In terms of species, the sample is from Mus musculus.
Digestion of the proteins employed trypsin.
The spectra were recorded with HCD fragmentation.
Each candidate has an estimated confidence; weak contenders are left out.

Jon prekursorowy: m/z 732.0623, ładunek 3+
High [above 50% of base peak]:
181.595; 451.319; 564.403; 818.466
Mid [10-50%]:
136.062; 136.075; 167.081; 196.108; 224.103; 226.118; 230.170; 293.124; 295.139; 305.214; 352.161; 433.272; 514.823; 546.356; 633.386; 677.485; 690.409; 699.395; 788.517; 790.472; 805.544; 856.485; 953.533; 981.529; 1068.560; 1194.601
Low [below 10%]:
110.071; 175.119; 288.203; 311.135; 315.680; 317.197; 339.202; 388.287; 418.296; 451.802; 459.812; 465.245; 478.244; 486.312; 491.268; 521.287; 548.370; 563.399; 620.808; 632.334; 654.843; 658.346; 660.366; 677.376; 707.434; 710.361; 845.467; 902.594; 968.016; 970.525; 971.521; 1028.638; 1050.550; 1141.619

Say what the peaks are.
451.319 -> y1, 564.403 -> y2, 677.485 -> y3, 805.544 -> y4, 902.594 -> y5, 451.802 -> y5++, 433.272 -> b1, 546.356 -> b2, 633.386 -> b3, 690.409 -> b4, 818.466 -> b5, 981.529 -> b6, 1068.560 -> b7, 788.517 -> y4-NH3, 486.312 -> y6-H3PO4++, 1028.638 -> y7-H3PO4, 514.823 -> y7-H3PO4++, 1050.550 -> b7-H2O, 1194.601 -> b9-H3PO4, 790.472 -> a5, 953.533 -> a6, 226.118 -> int(PQ), 339.202 -> int(PQL), 136.075 -> imm. Y, 305.214 -> whole tag

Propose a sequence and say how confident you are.
(+304.21)-QISGQYSGS(+79.97)PQLLK(+304.21) - 99%

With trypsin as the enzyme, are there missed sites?
None present.

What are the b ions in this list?
b1, b2, b3, b4, b5, b6 and b7.

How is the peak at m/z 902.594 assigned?
Ion: y5. m/z: 902.594. Corresponds to the last 5 residues (PQLLK), charge 1+.

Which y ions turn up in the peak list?
y1, y2, y3, y4 and y5.